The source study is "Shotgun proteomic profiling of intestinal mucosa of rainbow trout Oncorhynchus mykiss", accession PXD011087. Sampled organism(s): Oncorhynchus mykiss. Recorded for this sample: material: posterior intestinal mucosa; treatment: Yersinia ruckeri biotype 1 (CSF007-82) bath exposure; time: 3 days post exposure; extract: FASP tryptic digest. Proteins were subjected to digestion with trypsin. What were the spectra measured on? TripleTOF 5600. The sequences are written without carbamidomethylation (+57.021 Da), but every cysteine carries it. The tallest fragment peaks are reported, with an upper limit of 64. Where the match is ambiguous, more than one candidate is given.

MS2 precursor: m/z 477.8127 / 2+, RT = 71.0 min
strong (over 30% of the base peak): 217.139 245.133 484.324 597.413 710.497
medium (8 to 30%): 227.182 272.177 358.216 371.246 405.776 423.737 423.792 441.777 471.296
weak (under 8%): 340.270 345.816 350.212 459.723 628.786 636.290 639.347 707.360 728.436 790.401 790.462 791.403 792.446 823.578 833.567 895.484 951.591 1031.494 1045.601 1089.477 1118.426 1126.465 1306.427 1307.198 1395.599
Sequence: MLLLIVPR, firm
Modifications: none
Molecular formula: C45H83N11O9S
Calculated monoisotopic mass: 953.6096 Da
Intensity explained: 70%
What each peak is: a2 = 217.139 | b2 = 245.133 | y2 = 272.177 | b3 = 358.216 | y3 = 371.246 | b4 = 471.296 | y4 = 484.324 | y5 = 597.413 | y6 = 710.497 | y7 = 823.578